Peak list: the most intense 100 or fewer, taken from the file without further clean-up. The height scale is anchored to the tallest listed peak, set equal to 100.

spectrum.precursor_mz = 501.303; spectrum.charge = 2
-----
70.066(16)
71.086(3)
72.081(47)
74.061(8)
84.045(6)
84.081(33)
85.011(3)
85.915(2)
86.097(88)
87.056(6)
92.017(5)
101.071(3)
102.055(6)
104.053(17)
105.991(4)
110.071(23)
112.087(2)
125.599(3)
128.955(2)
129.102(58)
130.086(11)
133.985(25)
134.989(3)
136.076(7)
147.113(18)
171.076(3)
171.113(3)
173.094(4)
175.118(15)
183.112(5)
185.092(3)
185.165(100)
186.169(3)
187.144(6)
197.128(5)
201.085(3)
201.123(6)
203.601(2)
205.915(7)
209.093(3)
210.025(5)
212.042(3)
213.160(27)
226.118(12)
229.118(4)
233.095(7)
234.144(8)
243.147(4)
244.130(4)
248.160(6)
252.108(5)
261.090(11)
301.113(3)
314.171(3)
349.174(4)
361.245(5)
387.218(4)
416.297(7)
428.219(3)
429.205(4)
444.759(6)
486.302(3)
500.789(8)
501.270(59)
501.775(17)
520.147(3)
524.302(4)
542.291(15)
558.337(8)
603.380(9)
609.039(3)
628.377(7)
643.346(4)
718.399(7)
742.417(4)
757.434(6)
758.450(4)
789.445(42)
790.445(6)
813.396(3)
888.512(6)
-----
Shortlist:
1. LVADNKITK (secure, 99%)
Explained intensity: 54%; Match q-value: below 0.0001; Measured neutral mass: 1000.591 Da; Residues whose order the peaks leave open: N5-K6
Peak identities: 72.081: imm. V, 74.061: imm. T, 84.081: imm. K-NH3, 86.097: imm. L/I, 87.056: imm. N, 129.102: y1-H2O, 130.086: y1-NH3, 147.113: y1, 171.113: int(VA), 185.165: a2, 186.169: a2 13C, 213.160: b2, 243.147: int(NK), 248.160: y2, 301.113: int(ADN), 361.245: y3, 429.205: int(ADNK), 444.759: y8++, 603.380: y5, 718.399: y6, 789.445: y7, 790.445: y7 13C, 888.512: y8

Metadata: Organism: Arabidopsis thaliana. Peptides were produced with trypsin as the protease.